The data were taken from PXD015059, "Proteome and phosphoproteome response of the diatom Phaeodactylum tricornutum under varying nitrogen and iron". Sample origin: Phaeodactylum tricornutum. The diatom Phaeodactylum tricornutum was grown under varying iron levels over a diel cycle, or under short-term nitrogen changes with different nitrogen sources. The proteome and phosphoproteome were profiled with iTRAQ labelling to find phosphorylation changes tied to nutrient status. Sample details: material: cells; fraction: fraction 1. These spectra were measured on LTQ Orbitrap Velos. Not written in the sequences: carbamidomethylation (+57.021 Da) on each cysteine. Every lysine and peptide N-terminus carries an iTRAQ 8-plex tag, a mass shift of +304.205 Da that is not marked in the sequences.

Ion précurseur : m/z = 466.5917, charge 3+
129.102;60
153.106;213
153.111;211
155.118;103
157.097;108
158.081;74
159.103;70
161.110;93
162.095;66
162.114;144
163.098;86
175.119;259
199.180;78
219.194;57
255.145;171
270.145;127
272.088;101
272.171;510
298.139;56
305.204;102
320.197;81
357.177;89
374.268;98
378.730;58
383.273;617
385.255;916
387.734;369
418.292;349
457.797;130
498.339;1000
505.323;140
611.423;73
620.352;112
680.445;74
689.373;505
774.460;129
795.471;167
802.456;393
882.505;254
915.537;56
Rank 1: LSDS[Phospho]LILPR
Match confidence: 99%
Calculated mass: 1396.7634 Da
Mass error: -7.2 ppm
Intensity explained: 60%
Measured neutral mass: 1396.753 Da
Labelled peaks:
ion	m/z
y4	498.339
y3	385.255
y2	272.171
b4-98	689.373
b5-98	802.456
b1	418.292
y1	175.119
y8-98	882.505
y2-17	255.145
y7-98	795.471
b2	505.323
b3	620.352
y6-98	680.445
y5	611.423
b6-98	915.537